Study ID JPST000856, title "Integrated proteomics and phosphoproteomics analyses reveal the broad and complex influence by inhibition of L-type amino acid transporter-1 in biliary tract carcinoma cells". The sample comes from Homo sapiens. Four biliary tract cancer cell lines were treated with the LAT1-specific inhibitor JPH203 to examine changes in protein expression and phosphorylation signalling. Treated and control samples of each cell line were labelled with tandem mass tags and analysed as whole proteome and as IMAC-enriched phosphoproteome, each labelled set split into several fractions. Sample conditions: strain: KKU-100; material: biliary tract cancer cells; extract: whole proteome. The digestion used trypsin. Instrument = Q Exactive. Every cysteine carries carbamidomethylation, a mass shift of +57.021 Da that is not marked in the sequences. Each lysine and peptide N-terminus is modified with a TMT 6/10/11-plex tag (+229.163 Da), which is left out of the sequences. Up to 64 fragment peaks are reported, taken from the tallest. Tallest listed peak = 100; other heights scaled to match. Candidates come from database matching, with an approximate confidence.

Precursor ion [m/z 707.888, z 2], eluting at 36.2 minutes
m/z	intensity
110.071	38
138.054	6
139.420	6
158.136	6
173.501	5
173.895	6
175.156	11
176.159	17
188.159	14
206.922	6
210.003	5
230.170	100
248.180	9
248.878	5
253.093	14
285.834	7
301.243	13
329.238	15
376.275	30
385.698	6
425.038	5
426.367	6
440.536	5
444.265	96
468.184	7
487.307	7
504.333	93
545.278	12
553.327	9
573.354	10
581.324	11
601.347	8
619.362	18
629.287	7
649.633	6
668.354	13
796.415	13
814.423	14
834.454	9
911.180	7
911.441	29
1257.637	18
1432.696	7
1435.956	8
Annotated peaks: 230.170 [cleaved tag], 444.265 [b(2)], 504.333 [y(2)], 110.071 [immonium H], 376.275 [y(1)], 911.441 [b(6)], 619.362 [y(3)], 329.238 [b(1)], 253.093 [int. DH], 301.243 [a(1)], 668.354 [b(4)], 796.415 [b(5)], 581.324 [b(3)], 553.327 [a(3)], 834.454 [y(5)], 601.347 [y(3)-H2O], 487.307 [y(2)-NH3], 468.184 [int. DHSQ]
Interpretation: VDHSQN[+0.9840]QK
Est. probability: 0.99
Lower-ranked matches: -
PTMs: deamidation on N6
Elemental formula: C54[13C]8H101N15[15N]2O20
Theoretical neutral mass: 1413.7618 Da
Matched intensity: 71%
Protein's organism: Homo sapiens
Precursor neutral mass: 1413.761 Da